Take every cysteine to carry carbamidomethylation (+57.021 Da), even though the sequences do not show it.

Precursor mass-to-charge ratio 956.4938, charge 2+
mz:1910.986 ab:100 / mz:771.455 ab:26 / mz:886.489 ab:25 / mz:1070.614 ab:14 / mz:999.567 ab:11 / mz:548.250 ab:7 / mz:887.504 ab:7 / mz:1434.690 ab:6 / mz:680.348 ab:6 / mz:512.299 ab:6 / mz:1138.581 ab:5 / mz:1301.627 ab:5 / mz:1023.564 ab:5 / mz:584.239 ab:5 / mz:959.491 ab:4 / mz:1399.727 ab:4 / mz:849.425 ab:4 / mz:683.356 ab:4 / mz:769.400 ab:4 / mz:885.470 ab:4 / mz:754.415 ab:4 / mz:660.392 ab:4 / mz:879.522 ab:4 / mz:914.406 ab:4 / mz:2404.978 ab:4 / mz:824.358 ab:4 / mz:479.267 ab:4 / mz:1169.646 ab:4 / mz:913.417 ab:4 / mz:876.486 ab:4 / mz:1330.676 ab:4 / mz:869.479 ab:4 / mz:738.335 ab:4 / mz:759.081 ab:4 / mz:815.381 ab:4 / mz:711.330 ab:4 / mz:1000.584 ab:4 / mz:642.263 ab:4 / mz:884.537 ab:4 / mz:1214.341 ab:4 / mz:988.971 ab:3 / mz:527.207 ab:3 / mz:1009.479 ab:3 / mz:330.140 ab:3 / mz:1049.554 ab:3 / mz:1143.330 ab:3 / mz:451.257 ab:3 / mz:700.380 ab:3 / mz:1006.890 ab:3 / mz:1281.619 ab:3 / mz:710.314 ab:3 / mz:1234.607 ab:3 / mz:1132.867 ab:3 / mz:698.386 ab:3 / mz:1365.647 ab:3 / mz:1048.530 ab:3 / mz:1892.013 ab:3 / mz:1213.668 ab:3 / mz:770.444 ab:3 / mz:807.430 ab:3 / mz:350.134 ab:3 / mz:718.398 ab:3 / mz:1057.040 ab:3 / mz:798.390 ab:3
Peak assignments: 660.392 (y6), 886.489 (y8 +PE), 999.567 (y9 +I), 1070.614 (y10 +A), 1330.676 (y12 +EM), 711.330 (b6), 913.417 (b8 +MA), 824.358 (b7-H2O)
Matches:
1) LASFYEMAIPELESAIK, very likely, 90%
Molecular formula: C88H138N18O27S; Theoretical neutral mass: 1910.9700 Da; Matched intensity: 17%; Bond coverage: 6 of 16; Protein: Activating signal cointegrator 1 complex subunit 2 (Ascc2, Q91WR3); Taxon: Mus musculus; Order not shown by the fragments: L1-Y5, P10-E11, L12-K17

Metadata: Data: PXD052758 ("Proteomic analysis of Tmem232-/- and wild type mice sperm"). The sample was taken from Mus musculus. Sperm lysed in 8 M urea with protease inhibitors, sonicated, BCA-quantified, trypsin-digested, TMT-labelled; UPLC coupled to timsTOF Pro; MaxQuant search against UniProt mouse. Sample conditions: material: sperm from caudal epididymis; time: 8 weeks old; multiplexed genotypes: Tmem232 knockout and wild type. Peptides were produced with trypsin as the protease. Acquired on timsTOF Pro. Multiply charged fragments may be listed at their singly charged m/z, since the data were charge-deconvoluted.